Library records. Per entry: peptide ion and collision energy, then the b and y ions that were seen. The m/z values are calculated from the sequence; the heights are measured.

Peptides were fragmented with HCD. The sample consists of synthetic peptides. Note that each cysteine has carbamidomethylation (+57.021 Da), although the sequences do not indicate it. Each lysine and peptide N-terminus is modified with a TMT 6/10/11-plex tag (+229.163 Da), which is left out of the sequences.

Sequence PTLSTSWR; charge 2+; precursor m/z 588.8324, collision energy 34
175.119(100) "y1"
361.198(13) "y2"
428.271(20) "b2"
448.230(5) "y3"
541.355(25) "b3"
549.278(5) "y4"
628.387(25) "b4"
636.310(18) "y5"
729.434(27) "b5"
749.394(10) "y6"
816.466(55) "b6"
850.442(13) "y7"
1002.546(18) "b7"

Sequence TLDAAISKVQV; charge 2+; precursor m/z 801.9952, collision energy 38
331.218(43) "b1"
444.302(18) "b2"
559.329(100) "b3"
629.892(62) "b8++"
630.366(43) "b4"
679.426(44) "b9++"
701.403(50) "b5"
702.471(10) "y4"
743.456(43) "b10++"
789.503(35) "y5"
814.487(31) "b6"
901.519(10) "b7"
902.587(14) "y6"
973.624(15) "y7"
1044.661(30) "y8"
1159.688(12) "y9"
1272.772(10) "y10"

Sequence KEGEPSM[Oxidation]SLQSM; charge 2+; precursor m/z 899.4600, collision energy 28
150.058(9) "y1"
237.090(4) "y2"
365.149(13) "y3"
478.233(3) "y4"
543.813(8) "b6++"
565.265(1) "y5"
587.428(9) "b1"
617.331(16) "b7++"
660.847(27) "b8++"
716.471(12) "b2"
717.389(47) "b9++"
781.418(100) "b10++"
824.934(39) "b11++"
896.385(18) "y8"
902.535(55) "b4"
1086.620(6) "b6"
1233.655(3) "b7"
1320.687(3) "b8"
1433.771(6) "b9"

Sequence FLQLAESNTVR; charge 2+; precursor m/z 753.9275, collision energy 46
175.119(81) "y1"
274.187(17) "y2"
375.235(9) "y3"
377.239(88) "b1"
489.278(5) "y4"
490.323(54) "b2"
576.310(25) "y5"
618.381(100) "b3"
705.353(5) "y6"
731.465(41) "b4"
776.390(10) "y7"
802.502(22) "b5"
889.474(8) "y8"
931.545(11) "b6"
1017.532(7) "y9"
1130.616(6) "y10"

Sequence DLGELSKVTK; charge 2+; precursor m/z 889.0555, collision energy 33
345.197(31) "b1"
376.276(26) "y1"
458.281(16) "b2"
477.323(21) "y2"
510.845(5) "y5++"
515.303(7) "b3"
567.387(12) "y6++"
576.392(13) "y3"
601.363(8) "b7++"
631.908(3) "y7++"
644.345(22) "b4"
650.897(5) "b8++"
660.419(6) "y8++"
701.421(8) "b9++"
716.961(100) "y9++"
757.429(12) "b5"
844.461(7) "b6"
933.650(7) "y4"
1020.682(16) "y5"
1133.766(12) "y6"
1201.719(6) "b7"
1262.808(3) "y7"
1300.788(9) "b8"
1319.830(12) "y8"
1401.835(4) "b9"
1432.914(10) "y9"

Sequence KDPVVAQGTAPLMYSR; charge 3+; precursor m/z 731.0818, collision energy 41
175.119(17) "y1"
294.218(3) "b1++"
351.731(100) "b2++"
400.258(11) "b3++"
425.214(4) "y3"
449.792(31) "b4++"
499.326(19) "b5++"
534.845(11) "b6++"
556.255(6) "y4"
587.428(5) "b1"
598.874(5) "b7++"
627.385(5) "b8++"
677.908(5) "b9++"
702.455(15) "b2"
713.427(6) "b10++"
766.392(21) "y6"
837.429(9) "y7"
898.576(7) "b4"
938.476(7) "y8"
995.498(20) "y9"
997.645(6) "b5"
1123.556(12) "y10"
1194.594(22) "y11"
1293.662(10) "y12"
1489.783(28) "y14"

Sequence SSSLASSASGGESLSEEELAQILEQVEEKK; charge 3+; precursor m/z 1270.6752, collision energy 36
317.202(20) "b1"
367.270(20) "y2++"
376.276(65) "y1"
404.234(20) "b2"
431.792(26) "y3++"
491.266(41) "b3"
496.313(11) "y4++"
545.847(15) "y5++"
604.350(67) "b4"
609.877(33) "y6++"
674.398(28) "y7++"
675.387(100) "b5"
730.940(33) "y8++"
733.534(43) "y2"
762.419(63) "b6"
787.482(22) "y9++"
849.452(54) "b7"
851.511(28) "y10++"
862.576(37) "y3"
887.030(26) "y11++"
920.489(87) "b8"
943.572(22) "y12++"
991.619(76) "y4"
1007.521(65) "b9"
1008.093(15) "y13++"
1064.542(33) "b10"
1072.614(11) "y14++"
1090.687(52) "y5"
1121.564(26) "b11"
1137.136(4) "y15++"
1180.652(15) "y16++"
1218.746(48) "y6"
1250.606(67) "b12"
1280.710(11) "y18++"
1337.638(39) "b13"
1347.788(70) "y7"
1445.769(7) "y22++"
1450.722(37) "b14"
1460.872(85) "y8"
1537.754(15) "b15"
1573.957(30) "y9"
1666.797(9) "b16"
1702.015(13) "y10"
1773.052(15) "y11"
1795.839(7) "b17"
1924.882(7) "b18"

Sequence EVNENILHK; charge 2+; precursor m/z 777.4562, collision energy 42
359.213(100) "b1"
376.276(96) "y1"
458.281(36) "b2"
513.335(86) "y2"
572.324(30) "b3"
626.419(37) "y3"
701.367(42) "b4"
739.503(8) "y4"
815.410(96) "b5"
853.546(7) "y5"
928.494(37) "b6"
982.588(3) "y6"
1041.578(20) "b7"
1096.631(4) "y7"
1178.637(4) "b8"
1195.700(4) "y8"

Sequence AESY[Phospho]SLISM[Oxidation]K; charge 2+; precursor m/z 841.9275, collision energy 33
301.207(85) "b1"
376.276(85) "y1"
430.250(100) "b2"
517.282(29) "b3"
523.311(19) "y2"
610.343(67) "y3"
723.427(18) "y4"
760.312(12) "b4"
836.511(8) "y5"
847.344(22) "b5"
923.543(10) "y6"
960.428(45) "b6"
1073.512(60) "b7"
1160.544(9) "b8"
1166.573(3) "y7"
1307.579(3) "b9"